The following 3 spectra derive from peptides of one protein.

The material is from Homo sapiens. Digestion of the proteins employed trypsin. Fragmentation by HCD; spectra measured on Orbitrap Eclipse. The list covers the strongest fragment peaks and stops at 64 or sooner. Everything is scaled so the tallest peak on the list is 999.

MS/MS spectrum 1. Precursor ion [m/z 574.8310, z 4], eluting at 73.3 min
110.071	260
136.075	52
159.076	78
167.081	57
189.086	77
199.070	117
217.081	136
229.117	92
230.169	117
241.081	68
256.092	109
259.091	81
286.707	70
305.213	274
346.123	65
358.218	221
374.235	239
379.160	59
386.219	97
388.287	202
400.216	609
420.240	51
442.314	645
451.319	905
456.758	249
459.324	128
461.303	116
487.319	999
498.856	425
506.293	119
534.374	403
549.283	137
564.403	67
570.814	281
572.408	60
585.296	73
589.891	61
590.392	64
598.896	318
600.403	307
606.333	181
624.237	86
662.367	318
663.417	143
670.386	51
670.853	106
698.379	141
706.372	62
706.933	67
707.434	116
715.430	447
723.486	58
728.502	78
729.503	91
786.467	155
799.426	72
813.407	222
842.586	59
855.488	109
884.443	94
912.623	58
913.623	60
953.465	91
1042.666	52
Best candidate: [TMTpro]-S[Phospho]LLDASEEAIK[TMTpro]K[TMTpro]
Estimated confidence: 99%
Peak assignments:
159.08,AS internal
189.09,SE-CO internal
199.07,SE-H2O internal
217.08,SE internal
229.12,LD internal
241.08,EE-H2O internal
259.09,EE internal
305.21,whole tag
346.12,SEE internal
442.31,y2++
451.32,y1
487.32,b2-H3PO4
498.86,y3++
534.37,y4++
585.30,b2
589.89,y5-H2O++
590.39,y5-H2O++ isotope
598.90,y5++
600.40,b3-H3PO4
663.42,y6++
670.39,a3
698.38,b3
706.93,y7++
715.43,b4-H3PO4
786.47,b5-H3PO4
813.41,b4
884.44,b5
953.47,b6-H2O

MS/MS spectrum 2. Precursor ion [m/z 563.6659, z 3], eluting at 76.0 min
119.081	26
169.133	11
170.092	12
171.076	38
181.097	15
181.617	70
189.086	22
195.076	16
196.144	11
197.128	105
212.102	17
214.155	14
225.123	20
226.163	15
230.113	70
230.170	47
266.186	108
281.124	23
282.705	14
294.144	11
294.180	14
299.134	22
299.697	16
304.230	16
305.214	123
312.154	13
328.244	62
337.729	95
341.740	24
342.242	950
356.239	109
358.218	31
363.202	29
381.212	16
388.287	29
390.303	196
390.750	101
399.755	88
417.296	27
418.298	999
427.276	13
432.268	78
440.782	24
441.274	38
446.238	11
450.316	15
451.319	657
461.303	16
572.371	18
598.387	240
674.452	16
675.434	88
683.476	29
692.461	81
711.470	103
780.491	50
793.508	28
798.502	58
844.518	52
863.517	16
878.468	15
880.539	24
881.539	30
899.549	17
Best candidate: [TMTpro]-IPT[Phospho]ISTQLK[TMTpro]
Estimated confidence: 99%
Peak assignments:
171.08,ST-H2O internal
189.09,ST internal
212.10,TQ-H2O internal
226.16,y1++
230.11,TQ internal
282.71,y2++
305.21,whole tag
390.30,a1
418.30,b1
451.32,y1
598.39,b3-H3PO4
674.45,y3-H2O
675.43,y3-NH3
692.46,y3
711.47,b4-H3PO4
793.51,y4
798.50,b5-H3PO4
863.52,y5-NH3
878.47,b5-H2O
880.54,y5
899.55,b6-H3PO4

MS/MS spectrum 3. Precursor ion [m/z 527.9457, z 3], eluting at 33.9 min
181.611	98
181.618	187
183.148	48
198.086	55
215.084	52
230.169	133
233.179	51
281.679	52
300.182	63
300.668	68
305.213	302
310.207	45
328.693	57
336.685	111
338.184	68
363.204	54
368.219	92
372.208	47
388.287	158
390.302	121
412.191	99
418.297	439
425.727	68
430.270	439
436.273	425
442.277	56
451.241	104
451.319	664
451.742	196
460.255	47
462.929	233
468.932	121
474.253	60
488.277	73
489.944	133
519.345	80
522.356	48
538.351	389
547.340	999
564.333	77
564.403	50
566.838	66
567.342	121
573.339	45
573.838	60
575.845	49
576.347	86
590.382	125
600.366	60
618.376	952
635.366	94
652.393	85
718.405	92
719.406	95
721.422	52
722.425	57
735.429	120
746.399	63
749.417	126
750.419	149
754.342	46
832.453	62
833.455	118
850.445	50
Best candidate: [TMTpro]-LEAMT[Phospho]NSK[TMTpro]
Estimated confidence: 99%
Peak assignments:
305.21,whole tag
368.22,y4-H3PO4++
390.30,a1
418.30,b1
451.32,y1
519.35,a2
538.35,y2
547.34,b2
590.38,a3
600.37,b3-H2O
618.38,b3
635.37,y3-NH3
652.39,y3
721.42,a4
735.43,y4-H3PO4
749.42,b4
832.45,b5-H3PO4

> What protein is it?
Vinculin (VCL, P18206).

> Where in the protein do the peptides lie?
LEAMTNSK (374-381), SLLDASEEAIKK (721-732), IPTISTQLK (1056-1064).

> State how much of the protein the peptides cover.
Covered residues: 29/1134 (3%).